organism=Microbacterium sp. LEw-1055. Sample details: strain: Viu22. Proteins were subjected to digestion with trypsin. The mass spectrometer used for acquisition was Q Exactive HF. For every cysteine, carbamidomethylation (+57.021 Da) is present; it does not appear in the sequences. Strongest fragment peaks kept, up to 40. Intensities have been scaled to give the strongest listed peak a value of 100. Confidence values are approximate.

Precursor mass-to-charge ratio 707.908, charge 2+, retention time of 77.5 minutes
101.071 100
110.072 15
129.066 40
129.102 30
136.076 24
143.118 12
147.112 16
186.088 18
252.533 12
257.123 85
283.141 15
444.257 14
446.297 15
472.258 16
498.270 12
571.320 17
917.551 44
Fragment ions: 101.071 [a_2]; 129.066 [b_2]; 129.102 [y_1-H2O]; 147.112 [y_1]; 186.088 [GQ internal]; 257.123 [b_3]; 446.297 [y_4]; 472.258 [PFAGV internal]; 498.270 [b_6]; 917.551 [y_9]
Peptide call: AGQVAAPFAGVVTVK
Confidence in the match: 90%
Alternative assignments: none in contention
Calculated monoisotopic mass: 1413.7980 Da | Matched intensity: 78% | Backbone bonds with an ion: 5 of 14 | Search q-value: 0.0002 | Observed mass: 1413.801 Da